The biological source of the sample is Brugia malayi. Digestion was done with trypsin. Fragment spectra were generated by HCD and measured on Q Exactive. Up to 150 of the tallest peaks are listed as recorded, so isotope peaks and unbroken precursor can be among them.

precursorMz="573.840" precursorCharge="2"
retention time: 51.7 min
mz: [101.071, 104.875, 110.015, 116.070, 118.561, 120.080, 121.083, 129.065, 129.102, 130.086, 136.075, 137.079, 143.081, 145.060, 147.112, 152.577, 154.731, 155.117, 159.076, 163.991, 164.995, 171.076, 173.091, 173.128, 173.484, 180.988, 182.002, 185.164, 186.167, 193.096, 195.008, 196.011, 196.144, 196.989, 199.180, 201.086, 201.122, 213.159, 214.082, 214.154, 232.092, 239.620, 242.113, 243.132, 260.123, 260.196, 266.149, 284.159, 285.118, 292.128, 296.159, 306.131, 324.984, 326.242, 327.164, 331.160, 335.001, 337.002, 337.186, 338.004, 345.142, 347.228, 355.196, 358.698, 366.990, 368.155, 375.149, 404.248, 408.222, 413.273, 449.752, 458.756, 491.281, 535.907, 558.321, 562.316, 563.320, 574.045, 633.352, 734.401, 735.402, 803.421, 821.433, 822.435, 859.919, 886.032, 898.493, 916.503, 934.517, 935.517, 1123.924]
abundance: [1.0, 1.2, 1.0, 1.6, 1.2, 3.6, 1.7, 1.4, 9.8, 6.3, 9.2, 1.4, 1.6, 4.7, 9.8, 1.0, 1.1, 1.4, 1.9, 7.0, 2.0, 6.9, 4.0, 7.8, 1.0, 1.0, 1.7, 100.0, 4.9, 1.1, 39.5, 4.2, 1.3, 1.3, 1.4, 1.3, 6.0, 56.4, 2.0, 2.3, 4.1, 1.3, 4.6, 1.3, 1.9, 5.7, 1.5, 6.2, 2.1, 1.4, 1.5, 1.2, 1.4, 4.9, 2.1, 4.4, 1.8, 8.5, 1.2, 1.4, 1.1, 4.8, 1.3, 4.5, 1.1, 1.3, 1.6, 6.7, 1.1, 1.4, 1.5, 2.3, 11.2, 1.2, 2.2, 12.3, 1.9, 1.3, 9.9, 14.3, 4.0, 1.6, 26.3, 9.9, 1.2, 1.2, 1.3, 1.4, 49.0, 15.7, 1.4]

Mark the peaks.
147.112 = y1 +K, 260.196 = y2 +L, 347.228 = y3 +S, 404.248 = y4 +G, 491.281 = y5 +S, 562.316 = y6 +A, 633.352 = y7 +A, 734.401 = y8 +T, 821.433 = y9 +S, 934.517 = y10 +L, 213.159 = b2 +VI, 326.242 = b3 +L, 413.273 = b4 +S, 129.102 = y1-H2O, 130.086 = y1-NH3, 358.698 = y8-H2O++, 803.421 = y9-H2O, 916.503 = y10-H2O, 458.756 = y10-H2O++, 185.164 = a2, 143.081 = int. AA, 145.060 = int. SG, 159.076 = int. AS, 173.091 = int. TA, 173.128 = int. LS-CO, 201.122 = int. LS, 214.082 = int. SGS-H2O, 232.092 = int. SGS, 242.113 = int. STA-H2O, 260.123 = int. STA, 331.160 = int. STAA, 186.167 = a2 iso1, 563.320 = y6 iso1, 735.402 = y8 iso1, 822.435 = y9 iso1, 935.517 = y10 iso1

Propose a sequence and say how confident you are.
VILSTAASGSLK
How sure: 99%

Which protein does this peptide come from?
S-methyl-5'-thioadenosine phosphorylase (Bm1716, A0A0K0J2R9), residues 81 to 92.

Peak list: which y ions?
y1, y2, y3, y4, y5, y6, y7, y8, y9 and y10.

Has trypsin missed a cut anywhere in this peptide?
None were missed.